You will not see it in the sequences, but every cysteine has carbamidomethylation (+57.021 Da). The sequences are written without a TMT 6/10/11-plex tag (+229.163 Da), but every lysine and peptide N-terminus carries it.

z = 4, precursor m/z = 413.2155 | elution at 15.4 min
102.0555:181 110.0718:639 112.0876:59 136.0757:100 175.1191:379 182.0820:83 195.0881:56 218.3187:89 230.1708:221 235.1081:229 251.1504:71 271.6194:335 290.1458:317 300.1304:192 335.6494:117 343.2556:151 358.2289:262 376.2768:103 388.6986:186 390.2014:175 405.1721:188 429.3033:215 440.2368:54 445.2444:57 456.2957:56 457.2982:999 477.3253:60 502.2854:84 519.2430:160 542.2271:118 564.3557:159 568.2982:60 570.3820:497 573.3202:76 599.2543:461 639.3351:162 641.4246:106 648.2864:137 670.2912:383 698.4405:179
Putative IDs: {"CEELLHAQHQR": "firm"}
Modified residues: only the fixed ones
Chemical formula: C66[13C]4H113N22[15N]O21S
Matched intensity: 30%
Bonds covered: 9 of 10
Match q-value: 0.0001
Precursor neutral mass: 1648.833 Da
Residues whose order the peaks leave open: H9-Q10
Peak identities:
110.0718  immonium H
175.1191  y1+
230.1708  intact tag
388.6986  y6++
102.0555  immonium E
390.2014  b1+
639.3351  y5+
519.2430  b2+
648.2864  b3+
568.2982  y4+
112.0876  immonium R-NH3
445.2444  y7++
440.2368  y3+

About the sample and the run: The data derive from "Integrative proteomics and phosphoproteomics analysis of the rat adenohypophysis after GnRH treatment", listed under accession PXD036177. Sample species: Rattus norvegicus. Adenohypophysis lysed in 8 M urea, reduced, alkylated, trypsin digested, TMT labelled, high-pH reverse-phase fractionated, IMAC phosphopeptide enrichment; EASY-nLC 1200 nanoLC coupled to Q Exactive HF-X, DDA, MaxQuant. Sample details: material: adenohypophysis; multiplexed conditions: negative control and GnRH (gonadorelin) treated. Proteins were cut into peptides with trypsin. Precursor fragmentation: HCD.